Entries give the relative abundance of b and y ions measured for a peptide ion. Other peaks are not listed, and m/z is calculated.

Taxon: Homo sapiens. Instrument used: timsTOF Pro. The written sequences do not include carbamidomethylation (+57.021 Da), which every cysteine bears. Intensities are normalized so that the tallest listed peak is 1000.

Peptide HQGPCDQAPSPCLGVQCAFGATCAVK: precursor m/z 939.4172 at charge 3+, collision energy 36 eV
picco 246.181 int. 760 <y2>
picco 477.249 int. 604 <y4>
picco 578.297 int. 624 <y5>
picco 580.230 int. 428 <b5>
picco 588.249 int. 461 <b11++>
picco 606.779 int. 734 <y11++>
picco 649.334 int. 539 <y6>
picco 656.313 int. 624 <y12++>
picco 695.257 int. 305 <b6>
picco 706.355 int. 545 <y7>
picco 724.806 int. 597 <b13++>
picco 741.366 int. 597 <y14++>
picco 753.317 int. 435 <b14++>
picco 802.851 int. 559 <b15++>
picco 821.381 int. 610 <y15++>
picco 823.315 int. 714 <b7>
picco 853.424 int. 604 <y8>
picco 866.880 int. 468 <b16++>
picco 869.907 int. 1000 <y16++>
picco 894.352 int. 987 <b8>
picco 924.461 int. 688 <y9>
picco 961.950 int. 318 <y18++>
picco 982.414 int. 682 <b18++>
picco 997.468 int. 506 <y19++>
picco 1055.948 int. 435 <b19++>
picco 1078.437 int. 682 <b10>
picco 1084.491 int. 286 <y10>
picco 1212.550 int. 422 <y11>
picco 1481.724 int. 591 <y14>
picco 1604.694 int. 766 <b15>

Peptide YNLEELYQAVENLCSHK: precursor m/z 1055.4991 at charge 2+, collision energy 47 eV
picco 391.198 int. 303 <b3>
picco 520.240 int. 780 <b4>
picco 644.318 int. 183 <y5>
picco 649.283 int. 83 <b5>
picco 758.361 int. 385 <y6>
picco 762.367 int. 542 <b6>
picco 887.404 int. 670 <y7>
picco 1053.489 int. 248 <b8>
picco 1057.510 int. 1000 <y9>
picco 1124.526 int. 651 <b9>
picco 1348.631 int. 624 <y11>

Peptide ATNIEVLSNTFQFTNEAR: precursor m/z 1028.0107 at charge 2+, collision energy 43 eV
picco 287.135 int. 742 <b3>
picco 400.219 int. 330 <b4>
picco 489.242 int. 489 <y4>
picco 529.262 int. 604 <b5>
picco 590.289 int. 428 <y5>
picco 628.330 int. 808 <b6>
picco 737.358 int. 401 <y6>
picco 741.414 int. 989 <b7>
picco 828.446 int. 604 <b8>
picco 865.416 int. 1000 <y7>
picco 1012.485 int. 313 <y8>
picco 1043.537 int. 500 <b10>
picco 1113.532 int. 374 <y9>
picco 1190.605 int. 379 <b11>
picco 1227.575 int. 264 <y10>
picco 1314.607 int. 588 <y11>
picco 1427.691 int. 379 <y12>
picco 1465.732 int. 242 <b13>
picco 1655.802 int. 236 <y14>

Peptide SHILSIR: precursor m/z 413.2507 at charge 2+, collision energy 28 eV
picco 225.098 int. 620 <b2>
picco 288.203 int. 282 <y2>
picco 338.182 int. 403 <b3>
picco 375.235 int. 210 <y3>
picco 451.266 int. 229 <b4>
picco 488.319 int. 761 <y4>
picco 601.403 int. 1000 <y5>
picco 738.462 int. 243 <y6>

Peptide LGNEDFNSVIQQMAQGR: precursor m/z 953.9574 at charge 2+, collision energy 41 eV
picco 232.140 int. 781 <y2>
picco 360.199 int. 667 <y3>
picco 431.236 int. 771 <y4>
picco 529.225 int. 677 <b5>
picco 562.277 int. 1000 <y5>
picco 676.294 int. 562 <b6>
picco 690.335 int. 719 <y6>
picco 790.337 int. 240 <b7>
picco 818.394 int. 948 <y7>
picco 877.369 int. 490 <b8>
picco 931.478 int. 781 <y8>
picco 976.437 int. 427 <b9>
picco 1030.546 int. 750 <y9>
picco 1089.521 int. 938 <b10>
picco 1117.578 int. 115 <y10>
picco 1231.621 int. 417 <y11>

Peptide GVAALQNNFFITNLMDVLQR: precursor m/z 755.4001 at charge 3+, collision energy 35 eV
picco 416.262 int. 824 <y3>
picco 630.357 int. 882 <y5>
picco 761.397 int. 697 <y6>
picco 768.400 int. 479 <b8>
picco 874.482 int. 874 <y7>
picco 915.468 int. 714 <b9>
picco 988.524 int. 605 <y8>
picco 1062.537 int. 647 <b10>
picco 1089.572 int. 714 <y9>
picco 1175.621 int. 1000 <b11>
picco 1202.656 int. 160 <y10>
picco 1276.668 int. 76 <b12>
picco 1349.725 int. 664 <y11>

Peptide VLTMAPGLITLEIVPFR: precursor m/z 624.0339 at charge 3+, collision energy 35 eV
picco 419.240 int. 507 <y3>
picco 516.285 int. 370 <b5>
picco 518.309 int. 747 <y4>
picco 631.393 int. 312 <y5>
picco 670.359 int. 681 <b7>
picco 760.435 int. 602 <y6>
picco 783.443 int. 920 <b8>
picco 873.519 int. 812 <y7>
picco 896.527 int. 587 <b9>
picco 974.567 int. 1000 <y8>

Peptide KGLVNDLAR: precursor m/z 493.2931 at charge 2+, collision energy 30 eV
picco 359.240 int. 717 <y3>
picco 588.310 int. 983 <y5>
picco 627.346 int. 717 <b6>
picco 687.378 int. 900 <y6>
picco 800.462 int. 683 <y7>
picco 857.484 int. 1000 <y8>